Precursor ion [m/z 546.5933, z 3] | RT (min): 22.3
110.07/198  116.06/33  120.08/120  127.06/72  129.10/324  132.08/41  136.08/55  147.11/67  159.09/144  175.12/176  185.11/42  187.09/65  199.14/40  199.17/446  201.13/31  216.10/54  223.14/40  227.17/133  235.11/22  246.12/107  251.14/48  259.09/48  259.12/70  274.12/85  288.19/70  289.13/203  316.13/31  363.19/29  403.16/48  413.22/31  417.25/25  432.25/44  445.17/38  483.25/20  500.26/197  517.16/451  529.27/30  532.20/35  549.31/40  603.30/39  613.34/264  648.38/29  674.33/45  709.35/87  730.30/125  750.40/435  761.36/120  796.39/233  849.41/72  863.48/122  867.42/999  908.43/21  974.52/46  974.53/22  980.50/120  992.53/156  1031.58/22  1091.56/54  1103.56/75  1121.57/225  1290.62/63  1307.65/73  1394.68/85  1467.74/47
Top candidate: DGASWEEIHLSTHR
Match probability: 99%
Also possible: none
Error: -0.8 ppm | Bonds covered: 10 of 13 | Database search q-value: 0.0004 | Precursor neutral mass: 1636.758 Da
Labelled peaks: 175.12 y1, 413.22 y3, 500.26 y4, 613.34 y5, 750.40 y6, 863.48 y7, 432.25 y7 2+, 992.53 y8, 1121.57 y9, 1307.65 y10, 1394.68 y11, 974.52 y8-H2O, 1103.56 y9-H2O, 1290.62 y10-NH3, 216.10 a3, 403.16 SWE internal, 445.17 WEE internal, 532.20 SWEE internal, 110.07 immonium H

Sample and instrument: The protease here was trypsin.